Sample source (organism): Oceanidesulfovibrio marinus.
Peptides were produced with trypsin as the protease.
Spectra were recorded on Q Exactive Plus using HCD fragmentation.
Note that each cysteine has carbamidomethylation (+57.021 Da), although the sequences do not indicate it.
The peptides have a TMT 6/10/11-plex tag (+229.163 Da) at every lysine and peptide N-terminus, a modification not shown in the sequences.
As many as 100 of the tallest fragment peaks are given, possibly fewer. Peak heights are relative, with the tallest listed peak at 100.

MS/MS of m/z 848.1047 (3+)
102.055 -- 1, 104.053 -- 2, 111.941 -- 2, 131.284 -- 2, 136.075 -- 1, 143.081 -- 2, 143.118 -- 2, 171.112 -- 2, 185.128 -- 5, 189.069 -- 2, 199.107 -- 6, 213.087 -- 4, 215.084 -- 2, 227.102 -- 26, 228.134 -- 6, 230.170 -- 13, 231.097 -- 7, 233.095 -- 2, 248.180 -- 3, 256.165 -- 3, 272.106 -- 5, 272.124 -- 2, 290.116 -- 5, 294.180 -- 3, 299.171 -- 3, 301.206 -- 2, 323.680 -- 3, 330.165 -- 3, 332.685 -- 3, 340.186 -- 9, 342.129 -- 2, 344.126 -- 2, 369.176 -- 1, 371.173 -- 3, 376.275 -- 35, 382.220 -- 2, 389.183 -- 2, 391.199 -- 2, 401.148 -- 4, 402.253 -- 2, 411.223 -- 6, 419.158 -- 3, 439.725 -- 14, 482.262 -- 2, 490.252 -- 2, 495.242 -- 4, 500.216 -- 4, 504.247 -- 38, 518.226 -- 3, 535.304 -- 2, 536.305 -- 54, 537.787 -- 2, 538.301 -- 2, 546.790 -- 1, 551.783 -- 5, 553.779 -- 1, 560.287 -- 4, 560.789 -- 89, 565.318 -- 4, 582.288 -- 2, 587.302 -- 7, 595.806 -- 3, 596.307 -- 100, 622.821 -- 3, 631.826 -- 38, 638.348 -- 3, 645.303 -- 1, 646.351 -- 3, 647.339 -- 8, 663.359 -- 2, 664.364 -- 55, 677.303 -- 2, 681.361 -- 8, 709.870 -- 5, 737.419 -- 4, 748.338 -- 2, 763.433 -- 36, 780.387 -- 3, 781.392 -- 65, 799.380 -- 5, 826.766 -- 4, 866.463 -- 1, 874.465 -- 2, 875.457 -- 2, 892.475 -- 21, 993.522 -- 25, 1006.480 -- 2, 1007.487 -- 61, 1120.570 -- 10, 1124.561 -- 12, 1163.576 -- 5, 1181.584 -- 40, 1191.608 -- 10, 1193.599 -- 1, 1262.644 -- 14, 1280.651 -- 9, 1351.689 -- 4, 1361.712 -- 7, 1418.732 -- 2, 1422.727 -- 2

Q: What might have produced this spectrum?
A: {"ATYTDPELAAVGMTEVQCK": "firm"}

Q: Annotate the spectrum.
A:
Imm-E 102.06
Imm-M 104.05
Imm-Y 136.08
int AA 143.08
int AV-CO 143.12
int AV 171.11
int LA 185.13
int GM 189.07
int PE-CO 199.11
int DP 213.09
int MT-H2O 215.08
int PE 227.10
int VQ 228.13
whole tag 230.17
int TE 231.10
int MT 233.10
int LAA 256.17
int GMT-H2O 272.11
int GMT 290.12
int AAVG 299.17
b1 301.21
int TEV 330.17
y3²⁺ 332.69
int PEL 340.19
int DPE 342.13
y1 376.28
y4²⁺ 382.22
int VGMT 389.18
b2 402.25
int PELA 411.22
int GMTE 419.16
int PELAA 482.26
y2 536.31
y7-H2O²⁺ 553.78
b3 565.32
y8-H2O²⁺ 582.29
y9-H2O²⁺ 631.83
y3-H2O 646.35
y3-NH3 647.34
y3 664.36
y4 763.43
b5 781.39
y5-H2O 874.47
y5 892.48
y6 993.52
b7 1007.49
b8 1120.57
y7 1124.56
y8-H2O 1163.58
y8 1181.58
b9 1191.61
b10 1262.64
y9 1280.65
y10 1351.69
b11 1361.71
b12 1418.73
y11 1422.73

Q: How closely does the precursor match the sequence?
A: The m/z should be 848.1026 in theory, so the error is +2.4 ppm.

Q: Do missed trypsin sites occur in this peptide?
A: Missed cleavages: none.